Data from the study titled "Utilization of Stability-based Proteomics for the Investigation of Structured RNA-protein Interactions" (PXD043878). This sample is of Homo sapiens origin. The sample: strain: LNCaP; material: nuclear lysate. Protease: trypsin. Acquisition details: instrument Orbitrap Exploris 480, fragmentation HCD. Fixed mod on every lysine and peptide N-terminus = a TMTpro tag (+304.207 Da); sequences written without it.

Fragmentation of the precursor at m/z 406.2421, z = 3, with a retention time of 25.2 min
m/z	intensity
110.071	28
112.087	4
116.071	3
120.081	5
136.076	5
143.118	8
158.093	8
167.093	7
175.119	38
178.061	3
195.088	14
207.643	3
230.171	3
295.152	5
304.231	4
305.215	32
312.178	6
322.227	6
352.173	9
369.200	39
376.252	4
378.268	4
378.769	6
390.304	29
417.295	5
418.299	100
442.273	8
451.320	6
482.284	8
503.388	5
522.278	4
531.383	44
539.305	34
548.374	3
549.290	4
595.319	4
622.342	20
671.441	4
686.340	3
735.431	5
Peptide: LIM(+15.99)GIGHR
Confidence: secure
Mods: oxidation on M3 | Molecular formula: C47[13C]7H94N14[15N]2O13S | Mass error: -3.1 ppm | Bonds covered: 7 of 7
Explained peaks:
b1	418.299
b2	531.383
y3	369.200
y1	175.119
y5	539.305
intact tag	305.215
a1	390.304
H immonium	110.071
y6-CH4SO	622.342
internal-GH	195.088
y3-NH3	352.173
y1-NH3	158.093
y4	482.284
internal-GH-CO	167.093
y2	312.178
y2-NH3	295.152
a2	503.388
y7-CH4SO	735.431
R-NH3 immonium	112.087
b4-CH4SO	671.441
y5-NH3	522.278
y6	686.340